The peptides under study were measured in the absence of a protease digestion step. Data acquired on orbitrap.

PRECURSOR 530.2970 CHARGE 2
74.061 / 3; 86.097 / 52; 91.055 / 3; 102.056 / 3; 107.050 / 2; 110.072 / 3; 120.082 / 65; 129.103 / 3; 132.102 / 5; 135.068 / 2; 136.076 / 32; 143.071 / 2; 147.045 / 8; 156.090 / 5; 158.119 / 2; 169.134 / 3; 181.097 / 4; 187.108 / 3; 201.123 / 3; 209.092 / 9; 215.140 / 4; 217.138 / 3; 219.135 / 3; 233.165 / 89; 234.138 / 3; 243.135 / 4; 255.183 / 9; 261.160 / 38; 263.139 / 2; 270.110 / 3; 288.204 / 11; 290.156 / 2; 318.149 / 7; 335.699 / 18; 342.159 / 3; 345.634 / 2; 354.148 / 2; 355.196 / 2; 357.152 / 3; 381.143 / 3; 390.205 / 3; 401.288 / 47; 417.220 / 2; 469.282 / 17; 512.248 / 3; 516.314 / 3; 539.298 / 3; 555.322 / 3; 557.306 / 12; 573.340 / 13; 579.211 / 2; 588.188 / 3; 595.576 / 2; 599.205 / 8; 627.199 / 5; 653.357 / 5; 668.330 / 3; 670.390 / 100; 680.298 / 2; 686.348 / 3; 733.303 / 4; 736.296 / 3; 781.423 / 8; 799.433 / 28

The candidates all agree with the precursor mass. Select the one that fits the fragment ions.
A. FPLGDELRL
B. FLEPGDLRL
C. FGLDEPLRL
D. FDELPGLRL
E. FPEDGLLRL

B, peptide FLEPGDLRL. Matched ions (b and y): 3 for A, 10 for B, 3 for C, 3 for D and 3 for E.

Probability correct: 99%
Peak assignments: y1 132.102, y2 288.204, y3 401.288, y4 516.314, y5 573.340, y6 670.390, y6++ 335.699, y7 799.433, b2 261.160, b3 390.205, y5-H2O 555.322, y7-H2O 781.423, a2 233.165, internal LE-CO 215.140, internal LE 243.135, internal PGD 270.110, internal PGDLR 539.298, immonium L/I 86.097, immonium E 102.056, immonium F 120.082